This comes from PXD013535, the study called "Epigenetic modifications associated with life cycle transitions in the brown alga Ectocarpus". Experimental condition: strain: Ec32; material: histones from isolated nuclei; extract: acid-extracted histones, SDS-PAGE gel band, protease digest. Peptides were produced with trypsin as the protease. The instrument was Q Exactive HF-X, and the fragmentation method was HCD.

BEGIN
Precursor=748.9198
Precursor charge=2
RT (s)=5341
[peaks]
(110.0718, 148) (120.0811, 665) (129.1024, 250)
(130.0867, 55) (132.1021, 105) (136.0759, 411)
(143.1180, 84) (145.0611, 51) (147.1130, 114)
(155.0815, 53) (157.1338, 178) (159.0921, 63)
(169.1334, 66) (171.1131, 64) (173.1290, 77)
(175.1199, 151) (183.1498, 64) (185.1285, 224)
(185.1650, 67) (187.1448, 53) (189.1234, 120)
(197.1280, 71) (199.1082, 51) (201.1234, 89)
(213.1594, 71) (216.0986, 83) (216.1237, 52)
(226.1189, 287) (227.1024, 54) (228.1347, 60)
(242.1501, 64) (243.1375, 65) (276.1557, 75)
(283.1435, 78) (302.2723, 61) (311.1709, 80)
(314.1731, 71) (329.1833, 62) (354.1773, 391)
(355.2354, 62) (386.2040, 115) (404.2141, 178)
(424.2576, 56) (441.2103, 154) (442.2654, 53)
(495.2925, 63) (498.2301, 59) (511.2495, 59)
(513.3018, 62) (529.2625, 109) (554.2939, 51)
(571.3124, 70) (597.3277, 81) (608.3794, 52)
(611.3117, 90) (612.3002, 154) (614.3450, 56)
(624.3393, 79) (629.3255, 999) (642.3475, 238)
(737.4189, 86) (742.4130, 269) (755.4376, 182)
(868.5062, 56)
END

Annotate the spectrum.
132.10 y1
145.06 internal SG
157.13 a2
171.11 y2-18
185.13 b2
189.12 y2
216.10 internal QS
226.12 internal PQ
242.15 internal AGL
276.16 y3
314.17 b3
329.18 internal SAGL
354.18 internal PQQ
355.24 internal AGLL
386.20 y4-18
404.21 y4
441.21 internal PQQS
498.23 internal PQQSG
511.25 b6-18
529.26 b6
611.31 y6-18
612.30 y6-17
624.34 b7-18
629.33 y6
642.35 b7
737.42 b8-18
742.41 y7
755.44 b8

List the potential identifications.
ALESAGLLLPQQSGL
Chance of being right: 99%
Not ruled out: none found

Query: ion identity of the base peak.
m/z 629.3255 corresponds to y6, i.e. the last 6 residues (PQQSGL), charge 1+.